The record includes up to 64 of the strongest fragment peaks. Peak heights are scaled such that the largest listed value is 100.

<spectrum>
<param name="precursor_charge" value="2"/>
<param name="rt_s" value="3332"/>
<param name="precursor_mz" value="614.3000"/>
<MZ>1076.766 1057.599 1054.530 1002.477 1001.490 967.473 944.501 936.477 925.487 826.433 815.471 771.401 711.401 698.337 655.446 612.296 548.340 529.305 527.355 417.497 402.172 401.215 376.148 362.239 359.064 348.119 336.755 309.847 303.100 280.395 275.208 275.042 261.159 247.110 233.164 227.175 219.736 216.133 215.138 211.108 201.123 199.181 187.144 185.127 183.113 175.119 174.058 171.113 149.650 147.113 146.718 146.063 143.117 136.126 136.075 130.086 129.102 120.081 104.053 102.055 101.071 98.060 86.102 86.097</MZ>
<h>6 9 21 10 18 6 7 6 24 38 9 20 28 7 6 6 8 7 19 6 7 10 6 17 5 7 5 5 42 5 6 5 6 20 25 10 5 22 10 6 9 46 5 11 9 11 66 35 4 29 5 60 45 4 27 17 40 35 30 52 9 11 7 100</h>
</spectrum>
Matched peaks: imm. E (102.055), imm. M (104.053), y1-H2O (129.102), y1-NH3 (130.086), imm. Y (136.075), a1 (146.063), y1 (147.113), b1 (174.058), y2 (275.208), b2 (303.100), y3 (362.239), b3 (402.172), y5 (548.340), y6 (711.401), y7 (826.433), y8 (925.487), y9 (1054.530)
Proposed peptides:
* (+42.01)-MEVDYSVSKK, very strong, 99%
PTMs: acetylation on the N-terminus
Chemical formula: C53H86N12O19S
Theoretical neutral mass: 1226.5853 Da
Error: +0.1 ppm
From protein: Insulin-like growth factor 2 mRNA-binding protein 2 (IGF2BP2, Q9Y6M1)
Protein's organism: Homo sapiens
Measured neutral mass: 1226.585 Da

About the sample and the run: This sample is of Homo sapiens origin. Sample conditions: material: cultured cells; fraction: HILIC fraction 12. Spectra were acquired by HCD fragmentation.